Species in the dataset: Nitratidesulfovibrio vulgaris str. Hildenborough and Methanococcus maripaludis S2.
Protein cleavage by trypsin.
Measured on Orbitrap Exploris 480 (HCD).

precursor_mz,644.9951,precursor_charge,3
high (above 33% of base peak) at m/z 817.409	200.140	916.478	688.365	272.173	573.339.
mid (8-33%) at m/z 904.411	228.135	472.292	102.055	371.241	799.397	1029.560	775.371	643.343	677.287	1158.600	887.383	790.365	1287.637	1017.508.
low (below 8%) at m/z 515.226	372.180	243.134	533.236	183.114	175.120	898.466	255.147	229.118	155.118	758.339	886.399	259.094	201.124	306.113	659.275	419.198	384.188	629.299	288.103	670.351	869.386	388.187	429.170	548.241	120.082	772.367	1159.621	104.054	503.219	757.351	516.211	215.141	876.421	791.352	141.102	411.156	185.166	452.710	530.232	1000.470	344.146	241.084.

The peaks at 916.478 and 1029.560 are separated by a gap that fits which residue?
Observed 113.082, residue mass 113.084, matched to leucine or isoleucine (L/I).

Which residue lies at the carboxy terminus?
R, arginine.

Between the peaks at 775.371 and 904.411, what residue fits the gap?
Spacing 129.040 -> glutamate (E), residue mass 129.043.

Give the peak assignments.
102.055 is imm E, 104.054 is imm M, 175.120 is y1, 183.114 is int(IS-18), 200.140 is a2, 201.124 is int(IS), 215.141 is int(LE-28), 228.135 is b2, 229.118 is int(VE), 241.084 is int(EE-18), 243.134 is int(LE), 255.147 is y2-17, 259.094 is int(EE), 272.173 is y2, 288.103 is int(SSM-18), 306.113 is int(SSM), 344.146 is int(VED), 371.241 is y3, 372.180 is int(LEE), 384.188 is b4-18, 419.198 is int(ISSM), 472.292 is y4, 503.219 is int(MLEE), 515.226 is b5-18, 516.211 is b5-17, 533.236 is b5, 573.339 is y5, 629.299 is b6-17, 670.351 is y6-18, 688.365 is y6, 757.351 is b7-18, 758.339 is b7-17, 775.371 is b7, 799.397 is y7-18, 817.409 is y7, 876.421 is a8, 886.399 is b8-18, 887.383 is b8-17, 898.466 is y8-18, 904.411 is b8, 916.478 is y8, 1000.470 is b9-17, 1017.508 is b9, 1029.560 is y9, 1158.600 is y10, 1287.637 is y11

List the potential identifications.
NISSMLEEIVEDTTVPR
Confidence: 99%
Other candidates: none